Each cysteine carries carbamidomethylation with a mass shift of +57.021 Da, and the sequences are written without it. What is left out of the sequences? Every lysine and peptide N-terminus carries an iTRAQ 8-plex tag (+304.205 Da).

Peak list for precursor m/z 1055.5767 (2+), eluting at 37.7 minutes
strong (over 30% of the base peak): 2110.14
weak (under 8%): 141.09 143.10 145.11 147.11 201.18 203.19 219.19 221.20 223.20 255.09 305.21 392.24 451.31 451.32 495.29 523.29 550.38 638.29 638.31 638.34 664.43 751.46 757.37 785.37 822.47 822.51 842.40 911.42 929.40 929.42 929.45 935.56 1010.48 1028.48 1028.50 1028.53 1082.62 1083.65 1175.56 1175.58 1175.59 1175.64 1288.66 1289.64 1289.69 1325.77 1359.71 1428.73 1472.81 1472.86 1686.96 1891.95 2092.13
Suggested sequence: SMDFGSVFLASNVK - almost certain, 99%
Modifications: only the fixed ones
Molecular formula: C81[13C]14H152N22[15N]2O27S
Calculated mass: 2109.1390 Da
Bonds covered: 13 of 13
Precursor neutral mass: 2109.139 Da
Stretches of unproven order: none
Labelled peaks: 2110.14 (parent); 638.31 (b3); 451.32 (y1); 392.24 (b1); 751.46 (y4); 929.45 (b6); 1028.50 (b7); 822.51 (y5); 523.29 (b2); 1010.48 (b7-H2O); 664.43 (y3); 1359.71 (b10); 1472.86 (y11); 1175.58 (b8); 1428.73 (b11-H2O); 785.37 (b4); 842.40 (b5); 550.38 (y2); 911.42 (b6-H2O); 1288.66 (b9); 495.29 (a2); 1325.77 (y10)

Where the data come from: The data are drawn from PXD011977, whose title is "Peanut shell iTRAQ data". The analysed material came from Arachis hypogaea. Recorded for this sample: run type: fraction series; material: shell; extract: high-pH reversed-phase peptide fraction; itraq channels: mixed treatment conditions. Cleaved with trypsin. Spectra from TripleTOF 5600.